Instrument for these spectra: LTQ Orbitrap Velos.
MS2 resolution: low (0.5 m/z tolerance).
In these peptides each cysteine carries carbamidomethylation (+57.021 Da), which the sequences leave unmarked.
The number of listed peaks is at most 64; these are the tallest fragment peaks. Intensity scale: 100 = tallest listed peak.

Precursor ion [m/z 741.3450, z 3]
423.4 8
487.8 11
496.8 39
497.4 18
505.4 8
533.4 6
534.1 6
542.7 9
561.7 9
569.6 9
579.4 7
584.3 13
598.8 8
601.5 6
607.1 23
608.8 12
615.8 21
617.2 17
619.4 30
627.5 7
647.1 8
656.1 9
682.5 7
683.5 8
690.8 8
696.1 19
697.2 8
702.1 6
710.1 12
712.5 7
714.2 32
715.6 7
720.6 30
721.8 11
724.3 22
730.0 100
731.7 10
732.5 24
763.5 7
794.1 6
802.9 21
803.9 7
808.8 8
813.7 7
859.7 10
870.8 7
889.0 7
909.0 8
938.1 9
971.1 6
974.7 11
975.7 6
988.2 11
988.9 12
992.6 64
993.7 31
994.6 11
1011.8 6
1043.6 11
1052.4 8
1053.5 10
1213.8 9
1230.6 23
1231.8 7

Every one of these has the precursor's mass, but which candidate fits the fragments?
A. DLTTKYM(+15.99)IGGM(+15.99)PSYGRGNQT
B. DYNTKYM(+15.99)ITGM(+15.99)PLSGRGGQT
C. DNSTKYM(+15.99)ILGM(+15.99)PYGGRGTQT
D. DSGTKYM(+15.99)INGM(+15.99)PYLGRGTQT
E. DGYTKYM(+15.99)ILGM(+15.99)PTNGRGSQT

Chosen: D (DSGTKYM(+15.99)INGM(+15.99)PYLGRGTQT). Matched b and y ions stand at 3 for A, 3 for B, 7 for C, 13 for D and 5 for E.

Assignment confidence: almost certain
Matched peaks: 992.6: y9, 496.8: y9²⁺, 993.7: y9 13C, 619.4: y6, 732.5: y7, 1230.6: b11, 615.8: b11²⁺, 988.2: b18²⁺, 542.7: b10²⁺, 909.0: b16²⁺, 598.8: y11²⁺, 1052.4: b19²⁺, 1231.8: b11 13C, 712.5: y13²⁺, 601.5: y6-H2O, 533.4: b10-H2O²⁺